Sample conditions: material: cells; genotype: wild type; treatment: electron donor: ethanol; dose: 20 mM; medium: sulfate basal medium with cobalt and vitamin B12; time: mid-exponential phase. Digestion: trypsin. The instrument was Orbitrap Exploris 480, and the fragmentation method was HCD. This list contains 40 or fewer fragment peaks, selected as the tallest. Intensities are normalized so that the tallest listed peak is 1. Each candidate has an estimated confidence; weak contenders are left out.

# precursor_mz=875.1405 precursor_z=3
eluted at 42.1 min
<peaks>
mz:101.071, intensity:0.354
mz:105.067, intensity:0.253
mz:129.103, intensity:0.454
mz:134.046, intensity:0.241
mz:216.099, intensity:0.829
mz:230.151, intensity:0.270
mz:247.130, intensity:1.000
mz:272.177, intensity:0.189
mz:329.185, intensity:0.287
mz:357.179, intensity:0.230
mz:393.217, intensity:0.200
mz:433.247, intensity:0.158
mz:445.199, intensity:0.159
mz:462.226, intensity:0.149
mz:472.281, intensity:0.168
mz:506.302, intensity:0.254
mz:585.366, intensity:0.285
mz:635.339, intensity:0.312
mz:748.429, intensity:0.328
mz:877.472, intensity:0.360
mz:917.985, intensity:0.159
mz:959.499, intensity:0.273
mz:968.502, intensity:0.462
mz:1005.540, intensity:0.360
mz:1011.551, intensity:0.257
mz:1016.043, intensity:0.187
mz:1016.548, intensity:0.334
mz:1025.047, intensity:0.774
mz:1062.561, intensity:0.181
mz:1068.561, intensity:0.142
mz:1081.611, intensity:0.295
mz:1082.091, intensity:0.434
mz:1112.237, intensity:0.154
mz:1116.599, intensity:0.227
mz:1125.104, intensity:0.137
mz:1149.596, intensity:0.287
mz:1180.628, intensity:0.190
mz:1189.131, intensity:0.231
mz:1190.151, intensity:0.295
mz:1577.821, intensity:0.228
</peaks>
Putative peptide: TKYIELEGAGSIDSIKETLLSQLD (confidence 90%)
Matched intensity: 78%; Protein: Adenylate kinase (adk, A0A4P6I2T3); Residues whose order the peaks leave open: T1-K2, G8-A9, I12-I15, K16-E17
Fragment ions: Imm-Q at 101.071, y1 at 134.046, int(SQ) at 216.099, b2 at 230.151, y2 at 247.130, int(LSQ) at 329.185, y3-H2O at 357.179, b3 at 393.217, y4-NH3 at 445.199, y4 at 462.226, int(IKET) at 472.281, b4 at 506.302, b5 at 635.339, b6 at 748.429, b7 at 877.472, b17^2 at 917.985, b18-H2O^2 at 959.499, b18^2 at 968.502, b9 at 1005.540, b19-H2O^2 at 1016.043, b19-NH3^2 at 1016.548, b19^2 at 1025.047, b10 at 1062.561, b20^2 at 1081.611, b21-NH3^2 at 1116.599, b21^2 at 1125.104, b11 at 1149.596, b22-NH3^2 at 1180.628, b22^2 at 1189.131, b15 at 1577.821